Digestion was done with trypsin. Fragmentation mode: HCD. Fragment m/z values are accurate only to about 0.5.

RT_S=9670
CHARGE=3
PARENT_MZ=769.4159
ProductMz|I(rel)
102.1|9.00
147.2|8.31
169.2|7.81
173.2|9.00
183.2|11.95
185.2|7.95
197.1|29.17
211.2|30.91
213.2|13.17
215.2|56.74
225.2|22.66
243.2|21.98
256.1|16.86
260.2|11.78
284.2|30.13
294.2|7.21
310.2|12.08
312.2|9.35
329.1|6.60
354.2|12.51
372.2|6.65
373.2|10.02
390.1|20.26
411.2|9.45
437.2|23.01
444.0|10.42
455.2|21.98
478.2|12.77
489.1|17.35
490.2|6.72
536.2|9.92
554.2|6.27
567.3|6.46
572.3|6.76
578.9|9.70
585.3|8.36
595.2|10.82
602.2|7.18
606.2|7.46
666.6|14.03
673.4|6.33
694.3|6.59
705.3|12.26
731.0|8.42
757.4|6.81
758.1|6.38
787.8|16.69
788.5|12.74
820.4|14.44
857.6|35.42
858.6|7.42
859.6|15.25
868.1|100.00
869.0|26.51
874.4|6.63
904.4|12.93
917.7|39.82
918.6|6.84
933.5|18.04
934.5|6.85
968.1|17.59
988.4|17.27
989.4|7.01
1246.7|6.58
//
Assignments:
868.1: y14++
215.2: a2+
917.7: y15++
225.2: b2-H2O+
243.2: b2+ or y2-NH3+
455.2: b4-H2O+
933.5: y7+
968.1: y16++
787.8: y13++
820.4: y6+
354.2: b3-H2O+
705.3: y5+
260.2: y2+
373.2: y3+
102.1: a1+
731.0: y12++
147.2: y1+
934.5: y7+ iso1
572.3: b5+
372.2: b3+
1246.7: y10+
567.3: y9++
673.4: y11++
554.2: b5-H2O+
Suggested sequence: ELETVC[Carbamidomethyl]NDVLSLLDK[Carbamidomethyl]FLIK, leaning